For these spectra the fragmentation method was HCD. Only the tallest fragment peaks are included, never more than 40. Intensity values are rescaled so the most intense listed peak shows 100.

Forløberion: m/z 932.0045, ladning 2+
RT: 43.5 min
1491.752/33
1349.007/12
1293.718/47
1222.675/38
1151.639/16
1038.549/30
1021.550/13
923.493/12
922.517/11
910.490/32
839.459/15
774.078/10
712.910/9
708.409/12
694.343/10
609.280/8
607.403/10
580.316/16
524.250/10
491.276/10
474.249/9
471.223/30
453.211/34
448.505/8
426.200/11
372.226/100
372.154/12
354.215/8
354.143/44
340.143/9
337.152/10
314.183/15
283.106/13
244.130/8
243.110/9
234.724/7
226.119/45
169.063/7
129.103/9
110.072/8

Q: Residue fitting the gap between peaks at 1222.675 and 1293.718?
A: They sit 71.043 apart, and that matches alanine (A) (residue mass 71.037).

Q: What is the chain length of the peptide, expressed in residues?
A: Number of residues: 19.

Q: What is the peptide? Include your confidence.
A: VEGGGAVAALQAMKAHPQK (very high)

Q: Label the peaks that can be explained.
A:
372.226: y3
580.316: y5
708.409: y6
839.459: y7
910.490: y8
1038.549: y9
1151.639: y10
1222.675: y11
1293.718: y12
471.223: b6
1491.752: b16
129.103: y1-H2O
354.215: y3-H2O
491.276: y4-H2O
453.211: b6-H2O
694.343: b9-H2O
923.493: prec-NH3²⁺
226.119: int PQ
243.110: int GGGA
110.072: imm H

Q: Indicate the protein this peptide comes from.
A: Armadillo repeat-containing protein 6 (ARMC6, Q6NXE6), residues 409 to 427.

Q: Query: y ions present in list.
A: y3, y5, y6, y7, y8, y9, y10, y11 and y12.

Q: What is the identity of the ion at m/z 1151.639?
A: m/z 1151.639 is assigned as y10, that is, the last 10 residues (LQAMKAHPQK), charge 1+.